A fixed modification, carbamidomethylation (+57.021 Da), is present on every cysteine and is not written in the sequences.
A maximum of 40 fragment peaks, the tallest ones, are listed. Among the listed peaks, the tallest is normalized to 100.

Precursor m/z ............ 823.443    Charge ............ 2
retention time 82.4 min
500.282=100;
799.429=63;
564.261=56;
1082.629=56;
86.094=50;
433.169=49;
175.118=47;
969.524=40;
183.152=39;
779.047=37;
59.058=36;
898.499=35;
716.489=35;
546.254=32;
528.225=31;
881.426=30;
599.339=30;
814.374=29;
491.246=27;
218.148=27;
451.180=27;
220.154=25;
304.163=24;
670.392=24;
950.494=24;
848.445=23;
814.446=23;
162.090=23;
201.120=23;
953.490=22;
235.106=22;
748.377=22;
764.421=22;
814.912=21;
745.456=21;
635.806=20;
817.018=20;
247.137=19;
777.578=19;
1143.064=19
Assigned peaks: 175.118 y1, 500.282 y4, 599.339 y5, 670.392 y6, 799.429 y7, 898.499 y8, 969.524 y9, 1082.629 y10, 235.106 b2, 451.180 b4, 564.261 b5, 748.377 b7, 433.169 b4-H2O, 546.254 b5-H2O, 814.446 parent-H2O++, 814.912 parent-NH3++, 86.094 imm. L/I
Call: SFTDIIAVEAVPLDR, probability 99%
Modified residues: none | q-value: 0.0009 | From protein: ATP synthase subunit delta', mitochondrial (L484_008025, W9QU14) | Residues: 143-157 | Specificity: one end was not made by the enzyme | Order not fixed by the main ion series: S1-F2, T3-D4, P12-D14

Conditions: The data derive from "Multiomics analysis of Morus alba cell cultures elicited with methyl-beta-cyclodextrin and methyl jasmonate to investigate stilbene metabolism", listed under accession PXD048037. The sample derives from Morus alba. The sample: material: suspension culture cells; extract: total protein, phenol extraction, tryptic digest. Protein cleavage by trypsin. Spectra were recorded on 6550 iFunnel Q-TOF LC/MS using CID fragmentation.